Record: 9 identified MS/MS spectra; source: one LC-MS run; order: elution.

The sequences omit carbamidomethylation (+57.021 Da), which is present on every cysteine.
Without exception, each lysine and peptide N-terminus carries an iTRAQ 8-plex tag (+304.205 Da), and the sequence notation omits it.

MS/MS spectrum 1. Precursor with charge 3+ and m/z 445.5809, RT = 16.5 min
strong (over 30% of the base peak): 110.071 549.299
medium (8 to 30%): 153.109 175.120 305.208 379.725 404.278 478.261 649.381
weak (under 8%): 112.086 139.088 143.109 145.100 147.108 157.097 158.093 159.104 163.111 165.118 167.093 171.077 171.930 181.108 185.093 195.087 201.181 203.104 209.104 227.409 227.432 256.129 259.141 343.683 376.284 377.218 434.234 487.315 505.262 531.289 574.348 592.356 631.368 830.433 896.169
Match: VTSGHATTTR
Probability correct: 99%
Modifications: only the fixed ones | Matched intensity: 75%
Labelled peaks:
- 110.071: Imm-H
- 549.299: y5
- 404.278: b1
- 649.381: b4
- 478.261: y4
- 175.120: y1
- 631.368: b4-H2O
- 259.141: y2-NH3
- 167.093: internal GH-CO
- 487.315: b2-H2O
- 531.289: y5-H2O
- 343.683: y6++
- 195.087: internal GH
- 376.284: a1
- 574.348: b3-H2O
- 209.104: internal HA
- 377.218: y3
- 592.356: b3
- 158.093: y1-NH3
- 181.108: internal HA-CO
- 185.093: internal TT-H2O
- 203.104: internal TT
- 112.086: Imm-R-NH3

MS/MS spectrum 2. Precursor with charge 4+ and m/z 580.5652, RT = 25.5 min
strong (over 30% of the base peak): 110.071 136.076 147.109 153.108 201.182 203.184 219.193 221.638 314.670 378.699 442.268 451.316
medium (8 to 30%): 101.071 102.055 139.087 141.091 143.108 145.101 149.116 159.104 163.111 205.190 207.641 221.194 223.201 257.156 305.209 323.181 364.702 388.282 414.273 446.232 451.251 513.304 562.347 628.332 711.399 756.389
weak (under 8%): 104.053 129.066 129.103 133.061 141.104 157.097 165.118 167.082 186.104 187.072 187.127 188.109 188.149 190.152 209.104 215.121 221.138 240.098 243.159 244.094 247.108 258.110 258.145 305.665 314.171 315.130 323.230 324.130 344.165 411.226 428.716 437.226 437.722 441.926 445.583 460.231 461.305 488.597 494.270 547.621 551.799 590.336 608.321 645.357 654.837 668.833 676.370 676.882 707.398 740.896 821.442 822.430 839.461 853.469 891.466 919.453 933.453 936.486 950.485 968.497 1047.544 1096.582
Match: HADQYKEQMEK
Probability correct: 99%
Modifications: only the fixed ones | Matched intensity: 52%
Labelled peaks:
- 110.071: Imm-H
- 221.638: b1++
- 314.670: b3++
- 378.699: b4++
- 442.268: b1
- 136.076: Imm-Y
- 451.316: y1
- 628.332: b3
- 305.209: tag ion
- 101.071: Imm-Q
- 562.347: y2-H2O
- 257.156: b2++
- 711.399: y3
- 414.273: a1
- 756.389: b4
- 451.251: b6+++
- 102.055: Imm-E
- 513.304: b2
- 104.053: Imm-M
- 494.270: b7+++
- 460.231: b5++
- 822.430: y4-NH3
- 919.453: b5
- 968.497: y5
- 839.461: y4
- 950.485: y5-H2O
- 853.469: internal QYKE
- 305.665: b3-H2O++
- 187.072: internal AD
- 821.442: y4-H2O
- 676.370: b6++
- 740.896: b7++
- 411.226: y4-H2O++
- 315.130: internal ADQ

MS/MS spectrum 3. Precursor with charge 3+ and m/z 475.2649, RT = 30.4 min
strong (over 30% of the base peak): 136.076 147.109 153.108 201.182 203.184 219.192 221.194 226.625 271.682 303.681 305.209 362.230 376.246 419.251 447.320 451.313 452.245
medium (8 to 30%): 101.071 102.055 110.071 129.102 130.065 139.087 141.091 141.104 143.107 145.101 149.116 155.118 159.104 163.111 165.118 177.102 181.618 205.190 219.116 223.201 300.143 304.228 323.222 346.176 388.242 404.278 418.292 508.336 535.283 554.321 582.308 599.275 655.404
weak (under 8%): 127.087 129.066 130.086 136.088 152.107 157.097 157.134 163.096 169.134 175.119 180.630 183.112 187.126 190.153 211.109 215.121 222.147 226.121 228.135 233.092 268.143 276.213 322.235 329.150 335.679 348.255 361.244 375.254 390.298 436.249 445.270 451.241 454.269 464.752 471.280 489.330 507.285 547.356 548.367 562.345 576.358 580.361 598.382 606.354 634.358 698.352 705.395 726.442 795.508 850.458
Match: M(+15.99)M(+15.99)VAGFK
Probability correct: 90%
Modifications: oxidation on M1 and oxidation on M2 | Matched intensity: 17%
Labelled peaks:
- 452.245: b1
- 451.313: y1
- 305.209: tag ion
- 599.275: b2
- 655.404: y3
- 535.283: b2-CH4SO
- 726.442: y4
- 598.382: y2
- 698.352: b3

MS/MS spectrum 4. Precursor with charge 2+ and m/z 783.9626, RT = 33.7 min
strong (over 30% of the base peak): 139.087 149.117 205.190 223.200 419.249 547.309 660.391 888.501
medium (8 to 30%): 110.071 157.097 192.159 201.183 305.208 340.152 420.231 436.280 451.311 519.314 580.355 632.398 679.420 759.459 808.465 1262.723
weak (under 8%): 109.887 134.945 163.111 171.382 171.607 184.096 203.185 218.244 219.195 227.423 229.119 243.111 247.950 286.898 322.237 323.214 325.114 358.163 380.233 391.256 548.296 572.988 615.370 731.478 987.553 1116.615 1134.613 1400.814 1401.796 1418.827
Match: NQLVEVEK
Probability correct: 99%
Modifications: only the fixed ones | Matched intensity: 39%
Labelled peaks:
- 660.391: b3
- 419.249: b1
- 547.309: b2
- 888.501: b5
- 759.459: b4
- 451.311: y1
- 632.398: a3
- 580.355: y2
- 305.208: tag ion
- 519.314: a2
- 808.465: y4
- 679.420: y3
- 1116.615: b7
- 391.256: a1

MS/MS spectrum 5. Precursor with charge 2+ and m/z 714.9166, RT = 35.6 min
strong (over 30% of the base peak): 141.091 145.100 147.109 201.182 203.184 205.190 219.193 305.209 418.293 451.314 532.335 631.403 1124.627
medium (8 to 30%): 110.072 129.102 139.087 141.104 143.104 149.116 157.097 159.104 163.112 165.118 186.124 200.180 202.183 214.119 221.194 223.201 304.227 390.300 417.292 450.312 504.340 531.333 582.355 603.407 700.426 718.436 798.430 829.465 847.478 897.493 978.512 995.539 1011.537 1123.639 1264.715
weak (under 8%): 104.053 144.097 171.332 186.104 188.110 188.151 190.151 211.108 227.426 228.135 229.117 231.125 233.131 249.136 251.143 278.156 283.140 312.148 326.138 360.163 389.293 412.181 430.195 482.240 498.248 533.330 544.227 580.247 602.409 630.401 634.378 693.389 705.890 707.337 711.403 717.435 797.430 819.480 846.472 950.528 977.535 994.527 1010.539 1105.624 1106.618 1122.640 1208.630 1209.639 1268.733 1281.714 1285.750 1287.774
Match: INVSEMK
Probability correct: 99%
Modifications: only the fixed ones | Matched intensity: 33%
Labelled peaks:
- 532.335: b2
- 418.293: b1
- 451.314: y1
- 305.209: tag ion
- 631.403: b3
- 582.355: y2
- 847.478: b5
- 798.430: y4
- 390.300: a1
- 603.407: a3
- 718.436: b4
- 1011.537: y6
- 700.426: b4-H2O
- 978.512: b6
- 829.465: b5-H2O
- 897.493: y5
- 504.340: a2
- 711.403: y3
- 104.053: Imm-M
- 819.480: a5
- 693.389: y3-H2O

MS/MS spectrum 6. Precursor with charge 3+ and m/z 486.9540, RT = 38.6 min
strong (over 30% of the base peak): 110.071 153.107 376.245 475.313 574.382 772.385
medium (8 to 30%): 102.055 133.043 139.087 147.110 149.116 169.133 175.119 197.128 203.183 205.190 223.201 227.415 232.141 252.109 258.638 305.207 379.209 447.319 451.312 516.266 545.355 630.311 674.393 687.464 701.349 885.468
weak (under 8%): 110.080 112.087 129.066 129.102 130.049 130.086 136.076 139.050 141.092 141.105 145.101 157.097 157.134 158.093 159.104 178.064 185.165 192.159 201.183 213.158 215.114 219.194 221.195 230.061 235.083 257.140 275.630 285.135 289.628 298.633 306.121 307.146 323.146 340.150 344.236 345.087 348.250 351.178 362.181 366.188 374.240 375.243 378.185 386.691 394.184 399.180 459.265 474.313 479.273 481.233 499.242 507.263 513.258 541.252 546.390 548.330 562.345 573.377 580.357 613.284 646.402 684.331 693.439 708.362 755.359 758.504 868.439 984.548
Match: AVVLAANHFGR
Probability correct: 99%
Modifications: only the fixed ones | Matched intensity: 59%
Labelled peaks:
- 475.313: b2
- 376.245: b1
- 574.382: b3
- 110.071: Imm-H
- 772.385: y7
- 379.209: y3
- 175.119: y1
- 701.349: y6
- 885.468: y8
- 447.319: a2
- 630.311: y5
- 516.266: y4
- 232.141: y2
- 252.109: internal NH
- 258.638: y4++
- 687.464: b4
- 323.146: internal ANH
- 546.390: a3
- 755.359: y7-NH3
- 285.135: internal HF
- 499.242: y4-NH3
- 158.093: y1-NH3
- 348.250: a1
- 112.087: Imm-R-NH3
- 257.140: internal HF-CO
- 613.284: y5-NH3
- 307.146: y5-NH3++
- 351.178: y6++
- 758.504: b5
- 362.181: y3-NH3
- 394.184: internal AANH
- 185.165: internal VL-CO
- 399.180: internal NHF
- 684.331: y6-NH3
- 984.548: y9
- 386.691: y7++
- 215.114: y2-NH3
- 378.185: y7-NH3++
- 868.439: y8-NH3
- 213.158: internal VL

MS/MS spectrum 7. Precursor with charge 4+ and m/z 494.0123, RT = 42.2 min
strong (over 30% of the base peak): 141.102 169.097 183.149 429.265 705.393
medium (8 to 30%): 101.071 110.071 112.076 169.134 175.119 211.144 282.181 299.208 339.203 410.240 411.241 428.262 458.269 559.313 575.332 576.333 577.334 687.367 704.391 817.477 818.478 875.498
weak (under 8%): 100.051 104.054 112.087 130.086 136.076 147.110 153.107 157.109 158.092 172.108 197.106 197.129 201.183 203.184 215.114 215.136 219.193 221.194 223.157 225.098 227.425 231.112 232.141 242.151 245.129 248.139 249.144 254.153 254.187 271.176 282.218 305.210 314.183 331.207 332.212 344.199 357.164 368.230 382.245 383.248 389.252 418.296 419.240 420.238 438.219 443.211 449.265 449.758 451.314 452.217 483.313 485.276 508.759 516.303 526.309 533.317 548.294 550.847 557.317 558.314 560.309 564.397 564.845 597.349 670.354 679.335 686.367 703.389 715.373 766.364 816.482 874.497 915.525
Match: DQMSHLFNVAHTLR
Probability correct: 90%
Modifications: only the fixed ones | Matched intensity: 12%
Labelled peaks:
- 175.119: y1
- 110.071: Imm-H
- 101.071: Imm-Q
- 112.087: Imm-R-NH3
- 158.092: y1-NH3
- 420.238: b1
- 597.349: y5
- 508.759: b6++
- 526.309: y4
- 389.252: y3
- 766.364: b4
- 452.217: b5++
- 443.211: b5-H2O++
- 271.176: y2-NH3
- 104.054: Imm-M
- 548.294: b2
- 679.335: b3
- 305.210: tag ion
- 715.373: b10-H2O++
- 157.109: y1-H2O

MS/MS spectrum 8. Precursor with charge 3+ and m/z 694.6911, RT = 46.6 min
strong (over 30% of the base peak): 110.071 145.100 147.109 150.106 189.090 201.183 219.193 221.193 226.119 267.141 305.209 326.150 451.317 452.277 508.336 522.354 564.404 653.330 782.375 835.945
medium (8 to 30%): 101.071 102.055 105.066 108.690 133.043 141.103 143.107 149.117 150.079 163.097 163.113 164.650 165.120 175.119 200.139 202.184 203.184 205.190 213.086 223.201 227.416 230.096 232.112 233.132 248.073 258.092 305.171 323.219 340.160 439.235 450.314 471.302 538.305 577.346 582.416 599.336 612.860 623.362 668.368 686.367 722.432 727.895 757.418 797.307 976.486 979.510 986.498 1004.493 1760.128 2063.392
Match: FFSASCVPCVDGK
Probability correct: 99%
Modifications: only the fixed ones | Matched intensity: 20%
Labelled peaks:
- 451.317: y1
- 305.209: tag ion
- 508.336: y2
- 452.277: b1
- 979.510: y6
- 599.336: b2
- 722.432: y4
- 668.368: b3-H2O
- 623.362: y3
- 757.418: b4
- 686.367: b3
- 133.043: Imm-C(cam)

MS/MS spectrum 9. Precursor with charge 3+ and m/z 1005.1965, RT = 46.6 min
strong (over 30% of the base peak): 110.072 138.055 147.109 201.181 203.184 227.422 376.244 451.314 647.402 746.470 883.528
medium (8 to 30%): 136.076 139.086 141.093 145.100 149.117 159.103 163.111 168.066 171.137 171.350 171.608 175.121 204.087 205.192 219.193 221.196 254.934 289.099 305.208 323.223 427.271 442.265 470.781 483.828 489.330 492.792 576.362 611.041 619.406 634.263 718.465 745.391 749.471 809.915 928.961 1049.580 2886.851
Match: ALSAVHTPTFCQLAYGQDGQLK
Probability correct: 99%
Modifications: only the fixed ones | Matched intensity: 46%
Labelled peaks:
- 110.072: Imm-H
- 746.470: b5
- 647.402: b4
- 451.314: y1
- 883.528: b6
- 376.244: b1
- 492.792: b7++
- 489.330: b2
- 576.362: b3
- 442.265: b6++
- 136.076: Imm-Y
- 1049.580: y7
- 749.471: y4
- 305.208: tag ion
- 634.263: internal PTFCQ
- 619.406: a4
- 745.391: b11++

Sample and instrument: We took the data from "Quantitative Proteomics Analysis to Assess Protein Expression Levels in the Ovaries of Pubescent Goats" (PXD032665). Sample from Capra hircus. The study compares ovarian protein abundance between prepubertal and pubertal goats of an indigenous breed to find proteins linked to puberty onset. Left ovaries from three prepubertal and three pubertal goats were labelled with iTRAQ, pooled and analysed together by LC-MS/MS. Conditions of this sample: strain: Anhui white goat; material: ovary; itraq mix: prepubertal and pubertal ovaries. Enzymatic digestion was performed using trypsin. The instrument in this experiment was Q Exactive HF.